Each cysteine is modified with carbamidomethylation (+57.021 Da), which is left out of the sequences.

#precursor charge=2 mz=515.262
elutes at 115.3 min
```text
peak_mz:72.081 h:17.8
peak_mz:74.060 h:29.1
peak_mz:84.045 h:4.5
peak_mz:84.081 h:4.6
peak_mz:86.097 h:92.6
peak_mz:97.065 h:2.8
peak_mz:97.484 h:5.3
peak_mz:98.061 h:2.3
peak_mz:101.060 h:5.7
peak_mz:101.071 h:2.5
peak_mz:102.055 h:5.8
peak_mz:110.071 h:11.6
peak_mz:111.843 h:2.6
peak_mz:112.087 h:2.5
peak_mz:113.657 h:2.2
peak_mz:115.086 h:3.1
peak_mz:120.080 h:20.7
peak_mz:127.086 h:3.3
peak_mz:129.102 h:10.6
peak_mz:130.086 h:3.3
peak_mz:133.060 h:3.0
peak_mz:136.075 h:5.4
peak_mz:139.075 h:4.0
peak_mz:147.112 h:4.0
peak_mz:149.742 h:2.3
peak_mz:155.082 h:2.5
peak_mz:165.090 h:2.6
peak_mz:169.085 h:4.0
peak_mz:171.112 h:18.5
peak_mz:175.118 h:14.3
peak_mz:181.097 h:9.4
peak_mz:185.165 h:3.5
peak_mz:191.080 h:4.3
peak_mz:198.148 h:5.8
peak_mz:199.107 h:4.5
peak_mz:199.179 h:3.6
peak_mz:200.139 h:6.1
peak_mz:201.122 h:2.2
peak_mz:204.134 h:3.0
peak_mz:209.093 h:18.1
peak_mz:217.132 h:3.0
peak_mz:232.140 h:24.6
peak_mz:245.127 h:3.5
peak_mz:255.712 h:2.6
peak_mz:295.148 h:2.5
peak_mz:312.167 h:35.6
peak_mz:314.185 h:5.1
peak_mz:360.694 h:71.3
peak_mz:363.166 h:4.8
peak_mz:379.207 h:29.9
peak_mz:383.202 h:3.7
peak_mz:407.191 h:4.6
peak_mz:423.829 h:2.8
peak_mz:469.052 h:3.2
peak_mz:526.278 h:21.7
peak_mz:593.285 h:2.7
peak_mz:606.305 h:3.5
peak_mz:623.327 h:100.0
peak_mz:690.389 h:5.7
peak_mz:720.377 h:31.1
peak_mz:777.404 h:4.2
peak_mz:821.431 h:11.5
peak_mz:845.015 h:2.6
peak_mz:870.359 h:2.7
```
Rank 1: (-17.03)-QPTPPFFGR [0.99]
Formula: C50H68N12O12
Calculated monoisotopic mass: 1028.5080 Da
Intensity explained: 64%
Precursor neutral mass: 1028.509 Da
Fragment matches: Imm-T = 74.060; a1 = 84.045; Imm-Q = 101.071; Imm-R-NH3 = 112.087; Imm-F = 120.080; internal PT-CO = 171.112; y1 = 175.118; a2 = 181.097; b2-H2O = 191.080; internal PT = 199.107; b2 = 209.093; internal PF-CO = 217.132; y2 = 232.140; internal PF = 245.127; y5++ = 312.167; y6++ = 360.694; y3 = 379.207; b4 = 407.191; y4 = 526.278; y5-NH3 = 606.305; y5 = 623.327; y6 = 720.377; y7 = 821.431

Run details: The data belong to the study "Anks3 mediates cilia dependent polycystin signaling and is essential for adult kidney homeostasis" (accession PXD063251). Derived from Mus musculus. Anti-Anks3 immunoprecipitation with Protein G magnetic beads; SDS-PAGE, 75 kDa band excised, in-gel reduction, alkylation and trypsin digestion; nanoACQUITY C18 nanoLC, Orbitrap HCD MS/MS, label-free quantitation, triplicate injections. Experimental condition: strain: Pkd1 flox/flox; Pax8rtTA; TetOCre; material: primary kidney cell culture; extract: anti-Anks3 immunoprecipitate, 75 kDa gel band. Proteolysis: trypsin. Instrument | Q Exactive Plus.